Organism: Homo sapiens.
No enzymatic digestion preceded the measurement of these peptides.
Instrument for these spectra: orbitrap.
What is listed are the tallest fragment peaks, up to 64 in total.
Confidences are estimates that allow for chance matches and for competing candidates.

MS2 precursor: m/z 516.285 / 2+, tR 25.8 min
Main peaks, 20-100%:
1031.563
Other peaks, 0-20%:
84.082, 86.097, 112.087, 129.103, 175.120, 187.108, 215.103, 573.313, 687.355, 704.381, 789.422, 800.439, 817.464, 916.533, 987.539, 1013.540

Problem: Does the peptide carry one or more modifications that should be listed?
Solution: No, there is none to report.

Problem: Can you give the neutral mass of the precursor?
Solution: 1030.555 Da, the result of (m/z minus 1.00728) times 2.

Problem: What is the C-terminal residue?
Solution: Arginine (R)

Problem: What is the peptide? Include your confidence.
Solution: DVINSARTR
Confidence: 99%

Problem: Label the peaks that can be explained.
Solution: y1 (175.120) | y6 (704.381) | y7 (817.464) | y8 (916.533) | b2 (215.103) | y5-NH3 (573.313) | y6-NH3 (687.355) | y7-NH3 (800.439) | a2 (187.108) | precursor (1031.563) | imm(L/I) (86.097) | imm(R-NH3) (112.087)

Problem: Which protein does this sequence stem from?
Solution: CDP-diacylglycerol--glycerol-3-phosphate 3-phosphatidyltransferase, mitochondrial (PGS1, Q32NB8), residues 309 to 317.

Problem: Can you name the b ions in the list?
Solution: b2.